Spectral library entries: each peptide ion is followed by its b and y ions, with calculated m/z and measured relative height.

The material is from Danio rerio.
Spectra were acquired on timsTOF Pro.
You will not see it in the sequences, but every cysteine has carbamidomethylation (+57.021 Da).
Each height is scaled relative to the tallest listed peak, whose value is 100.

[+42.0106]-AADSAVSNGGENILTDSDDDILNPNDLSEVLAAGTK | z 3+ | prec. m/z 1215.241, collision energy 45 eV
300.119[43.07] [b3]
305.182[72.22] [y3]
376.219[76.37] [y4]
387.151[87.50] [b4]
447.256[44.43] [y5]
458.188[100.00] [b5]
557.257[41.67] [b6]
560.340[68.07] [y6]
644.289[30.57] [b7]
657.849[79.15] [y13^2]
659.409[26.39] [y7]
714.870[52.78] [y14^2]
815.353[48.61] [b9]
875.483[27.78] [y9]
885.468[29.17] [y17^2]
1101.524[69.43] [y21^2]
1115.460[13.89] [b12]
1152.048[36.11] [y22^2]
1208.590[52.78] [y23^2]
1217.637[12.50] [y12]
1228.544[12.50] [b13]
1314.690[15.28] [y13]
1341.628[29.17] [b14]

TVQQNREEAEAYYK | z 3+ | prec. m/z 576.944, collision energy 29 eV
310.176[23.96] [y2]
329.182[19.36] [b3]
364.196[17.97] [b6^2]
372.682[41.94] [y6^2]
473.239[24.43] [y3]
493.239[10.60] [b8^2]
528.757[20.74] [b9^2]
544.277[28.56] [y4]
571.283[27.20] [b5]
579.775[21.66] [y9^2]
593.278[8.76] [b10^2]
628.797[15.21] [b11^2]
636.796[27.20] [y10^2]
673.319[15.67] [y5]
700.826[35.94] [y11^2]
710.329[27.66] [b12^2]
744.356[4.15] [y6]
764.855[100.00] [y12^2]
814.389[11.52] [y13^2]
873.399[11.52] [y7]
985.470[4.61] [b8]
1002.441[4.61] [y8]
1056.507[12.90] [b9]
1256.587[15.67] [b11]

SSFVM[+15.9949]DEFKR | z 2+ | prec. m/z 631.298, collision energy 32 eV
303.214[41.87] [y2]
322.140[67.53] [b3]
421.208[30.76] [b4]
450.282[56.40] [y3]
568.244[18.80] [b5]
579.325[91.46] [y4]
683.271[42.72] [b6]
694.352[100.00] [y5]
812.313[20.51] [b7]
841.387[92.29] [y6]
940.456[98.29] [y7]
959.382[7.69] [b8]
1087.524[9.40] [y8]
1174.556[8.54] [y9]

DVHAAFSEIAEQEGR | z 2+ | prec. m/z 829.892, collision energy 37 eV
352.162[100.00] [b3]
361.183[22.33] [y3]
423.199[45.63] [b4]
489.242[35.91] [y4]
494.236[9.71] [b5]
618.284[42.72] [y5]
641.304[22.33] [b6]
689.321[47.58] [y6]
728.336[31.08] [b7]
802.405[20.39] [y7]
857.379[10.68] [b8]
931.448[21.36] [y8]
970.463[57.28] [b9]
1018.480[19.42] [y9]
1041.500[21.36] [b10]
1165.548[30.10] [y10]
1236.585[17.48] [y11]
1307.623[13.59] [y12]

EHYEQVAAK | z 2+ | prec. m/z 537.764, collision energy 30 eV
218.150[40.60] [y2]
267.109[35.64] [b2]
289.187[53.47] [y3]
388.255[22.78] [y4]
430.172[52.49] [b3]
516.314[25.73] [y5]
559.215[8.91] [b4]
645.357[100.00] [y6]
687.273[9.90] [b5]
786.342[49.51] [b6]
808.420[48.51] [y7]
857.379[37.62] [b7]
928.416[8.91] [b8]
945.479[13.87] [y8]

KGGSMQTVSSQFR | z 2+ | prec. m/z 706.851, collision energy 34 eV
243.145[15.95] [b3]
322.187[25.00] [y2]
330.177[4.79] [b4]
450.246[6.38] [y3]
461.218[56.40] [b5]
537.278[36.18] [y4]
589.276[40.43] [b6]
624.310[100.00] [y5]
690.324[11.70] [b7]
723.378[59.57] [y6]
789.392[25.54] [b8]
824.426[26.07] [y7]
876.424[30.32] [b9]
952.485[37.77] [y8]
963.456[4.79] [b10]
1083.525[13.29] [y9]
1091.515[17.55] [b11]
1170.557[5.32] [y10]
1227.579[18.09] [y11]
1238.583[10.64] [b12]
1284.600[5.32] [y12]

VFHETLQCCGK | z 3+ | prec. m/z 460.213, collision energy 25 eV
204.134[7.99] [y2]
247.144[12.43] [b2]
257.126[16.86] [b4^2]
326.631[17.46] [y5^2]
364.165[27.22] [y3]
384.203[34.03] [b3]
428.222[14.79] [b7^2]
498.218[7.99] [y8^2]
513.246[22.19] [b4]
524.196[100.00] [y4]
566.747[25.44] [y9^2]
614.293[31.67] [b5]
640.282[14.79] [y10^2]
652.254[13.90] [y5]
727.377[7.40] [b6]
765.338[28.69] [y6]
855.436[6.51] [b7]
866.386[13.01] [y7]
995.428[5.92] [y8]

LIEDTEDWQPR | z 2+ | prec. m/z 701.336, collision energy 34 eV
227.175[26.54] [b2]
272.172[75.49] [y2]
356.218[61.23] [b3]
400.230[59.18] [y3]
471.245[23.47] [b4]
572.293[15.31] [b5]
586.310[74.51] [y4]
701.335[100.00] [b6]
701.337[22.45] [y5]
816.362[33.67] [b7]
830.379[33.67] [y6]
931.427[39.79] [y7]
1046.454[45.92] [y8]
1175.496[20.41] [y9]
1288.580[11.22] [y10]

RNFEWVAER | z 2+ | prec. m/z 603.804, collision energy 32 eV
271.151[98.19] [b2]
375.199[32.15] [y3]
474.267[33.94] [y4]
547.262[64.31] [b4]
660.346[67.87] [y5]
733.342[83.94] [b5]
789.389[83.94] [y6]
832.410[50.00] [b6]
903.447[32.15] [b7]
936.457[16.08] [y7]
1032.490[16.08] [b8]
1050.500[100.00] [y8]

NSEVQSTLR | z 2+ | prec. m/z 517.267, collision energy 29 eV
288.203[26.86] [y2]
331.125[46.29] [b3]
389.251[8.33] [y3]
430.193[21.30] [b4]
476.283[100.00] [y4]
604.341[19.45] [y5]
645.284[26.86] [b6]
703.410[24.07] [y6]
832.452[22.22] [y7]
859.416[32.40] [b8]
919.484[10.19] [y8]